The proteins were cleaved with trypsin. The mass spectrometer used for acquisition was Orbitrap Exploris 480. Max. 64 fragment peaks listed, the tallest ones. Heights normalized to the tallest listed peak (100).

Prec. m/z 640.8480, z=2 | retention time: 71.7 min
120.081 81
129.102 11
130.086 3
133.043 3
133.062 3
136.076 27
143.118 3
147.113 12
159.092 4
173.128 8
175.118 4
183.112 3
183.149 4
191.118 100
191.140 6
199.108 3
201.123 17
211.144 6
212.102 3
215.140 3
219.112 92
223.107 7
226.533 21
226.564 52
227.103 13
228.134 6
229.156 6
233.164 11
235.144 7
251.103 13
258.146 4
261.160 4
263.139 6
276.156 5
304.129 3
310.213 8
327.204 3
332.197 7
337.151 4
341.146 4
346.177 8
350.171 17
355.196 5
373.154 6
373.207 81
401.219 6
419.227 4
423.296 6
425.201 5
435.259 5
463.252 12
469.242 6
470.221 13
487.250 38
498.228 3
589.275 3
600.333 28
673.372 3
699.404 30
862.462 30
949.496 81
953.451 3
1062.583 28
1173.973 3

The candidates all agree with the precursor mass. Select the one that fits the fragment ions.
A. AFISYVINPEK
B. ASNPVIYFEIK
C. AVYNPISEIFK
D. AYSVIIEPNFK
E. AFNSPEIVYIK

A fits best. Tally of matched b and y ions: 12 for A, 2 for B, 1 for C, 1 for D and 3 for E.

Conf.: 99%
Fragment annotation:
mz,ion
191.118,a2
219.112,b2
949.496,y8
120.081,immonium F
373.207,y3
487.250,y4
699.404,y6
862.462,y7
1062.583,y9
600.333,y5
136.076,immonium Y
350.171,internal-SYV
201.123,internal-IS
251.103,internal-SY
470.221,y4-NH3
227.103,internal-PE
147.113,y1
463.252,internal-ISYV
233.164,internal-FI-CO
129.102,y1-H2O
173.128,internal-IS-CO
332.197,b3
223.107,internal-SY-CO
235.144,internal-YV-CO
228.134,internal-IN
263.139,internal-YV
469.242,y4-H2O
401.219,b4-H2O
355.196,y3-H2O
276.156,y2
341.146,internal-NPE
258.146,y2-H2O
419.227,b4
261.160,internal-FI
327.204,internal-VIN
130.086,y1-NH3
212.102,internal-NP
199.108,internal-PE-CO
183.112,internal-IS-H2O